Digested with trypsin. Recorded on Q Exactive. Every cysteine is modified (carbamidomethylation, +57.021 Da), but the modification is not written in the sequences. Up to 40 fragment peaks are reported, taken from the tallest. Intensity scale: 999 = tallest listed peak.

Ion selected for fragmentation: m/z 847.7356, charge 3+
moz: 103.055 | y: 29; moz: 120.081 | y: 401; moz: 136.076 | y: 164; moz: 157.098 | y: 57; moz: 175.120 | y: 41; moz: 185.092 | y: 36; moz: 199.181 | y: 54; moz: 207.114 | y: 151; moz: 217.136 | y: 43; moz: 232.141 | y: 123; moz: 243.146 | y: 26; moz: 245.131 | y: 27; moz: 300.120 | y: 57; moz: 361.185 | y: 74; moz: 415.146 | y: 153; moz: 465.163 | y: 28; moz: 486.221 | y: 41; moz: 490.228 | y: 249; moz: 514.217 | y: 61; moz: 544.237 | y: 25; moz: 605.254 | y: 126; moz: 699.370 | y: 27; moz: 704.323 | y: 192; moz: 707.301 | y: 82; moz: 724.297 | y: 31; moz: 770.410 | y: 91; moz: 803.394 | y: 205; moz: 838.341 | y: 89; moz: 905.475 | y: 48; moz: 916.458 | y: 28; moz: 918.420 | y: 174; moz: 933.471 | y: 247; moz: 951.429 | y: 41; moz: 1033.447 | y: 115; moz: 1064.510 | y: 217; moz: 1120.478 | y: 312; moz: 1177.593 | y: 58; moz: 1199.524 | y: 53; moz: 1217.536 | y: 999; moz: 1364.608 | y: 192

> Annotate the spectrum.
y1 +R at 175.120; y2 +G at 232.141; y3 +E at 361.185; y4 +E at 490.228; y5 +D at 605.254; y6 +V at 704.323; y7 +V at 803.394; y8 +D at 918.420; y9 +D at 1033.447; y10 +S at 1120.478; y11 +P at 1217.536; y12 +F at 1364.608; b6 at 699.370; b7 +A at 770.410; b8 +Y at 933.471; b9 +M at 1064.510; b10 +I at 1177.593; y11-18 at 1199.524; a2 at 199.181; a8 at 905.475; int PS-28 at 157.098; int PS at 185.092; int MI-28 at 217.136; int NK at 243.146; int MI at 245.131; int PSD at 300.120; int PSDD at 415.146; int DDAY at 465.163; int PSDDV at 514.217; imm. F at 120.081; imm. Y at 136.076

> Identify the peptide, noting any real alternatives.
LINKDDAYMIFPSDDVVDEEGR
Confidence: 99%

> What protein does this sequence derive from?
Cadherin domain-containing protein (HMPREF9195_00103, A0AA87THL0, Treponema medium), residues 226 to 247.

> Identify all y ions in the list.
y1, y2, y3, y4, y5, y6, y7, y8, y9, y10, y11 and y12.

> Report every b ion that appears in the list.
b6, b7, b8, b9 and b10.

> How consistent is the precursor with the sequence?
The error is +4.3 ppm relative to the theoretical m/z of 847.7320.